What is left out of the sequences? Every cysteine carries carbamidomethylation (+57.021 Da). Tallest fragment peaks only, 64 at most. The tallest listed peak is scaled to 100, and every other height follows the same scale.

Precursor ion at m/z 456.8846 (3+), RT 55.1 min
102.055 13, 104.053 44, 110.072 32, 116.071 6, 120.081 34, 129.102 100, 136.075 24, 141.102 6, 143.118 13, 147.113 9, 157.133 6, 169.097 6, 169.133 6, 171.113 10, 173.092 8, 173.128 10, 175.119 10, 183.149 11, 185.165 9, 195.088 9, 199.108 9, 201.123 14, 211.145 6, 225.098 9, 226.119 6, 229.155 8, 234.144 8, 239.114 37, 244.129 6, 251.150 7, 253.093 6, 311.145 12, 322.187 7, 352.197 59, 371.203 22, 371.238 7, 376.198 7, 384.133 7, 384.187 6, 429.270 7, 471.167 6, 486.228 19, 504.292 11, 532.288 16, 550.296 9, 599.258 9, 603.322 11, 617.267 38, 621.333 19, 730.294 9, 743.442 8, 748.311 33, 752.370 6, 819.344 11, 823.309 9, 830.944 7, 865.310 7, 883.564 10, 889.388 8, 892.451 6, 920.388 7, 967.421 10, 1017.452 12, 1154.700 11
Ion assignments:
- y1+ +K, 147.113
- y2+ +S, 234.144
- y3+ +H, 371.203
- y4+ +D, 486.228
- y5+ +M, 617.267
- y6+ +M, 748.311
- y7+ +A, 819.344
- y8+ +T, 920.388
- y9+ +P, 1017.452
- b2+ +TH, 239.114
- b3+ +L, 352.197
- b5+ +PT, 550.296
- b6+ +A, 621.333
- b7+ +M, 752.370
- y1-H2O+, 129.102
- y5-H2O+, 599.258
- y6-H2O+, 730.294
- b5-H2O+, 532.288
- b6-H2O+, 603.322
- PT-CO internal, 171.113
- TA internal, 173.092
- LP-CO internal, 183.149
- PT internal, 199.108
- LP internal, 211.145
- HS internal, 225.098
- HL internal, 251.150
- DH internal, 253.093
- MDH internal, 384.133
- MDHS internal, 471.167
- Imm-M, 104.053
- Imm-H, 110.072
Leading candidate: THLPTAMMDHSK
Probability correct: 99%
Alternatives: n/a
Mods: none | Molecular formula: C57H93N17O18S2 | Precursor mass error: -0.5 ppm | Cleavages seen: 10 of 11 | Protein's organism: Mus musculus | Measured neutral mass: 1367.632 Da

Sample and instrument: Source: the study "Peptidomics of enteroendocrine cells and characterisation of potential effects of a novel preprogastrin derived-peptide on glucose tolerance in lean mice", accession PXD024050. Biological source: Mus musculus. Protease digestion: not performed. Note that the instrument was Q Exactive.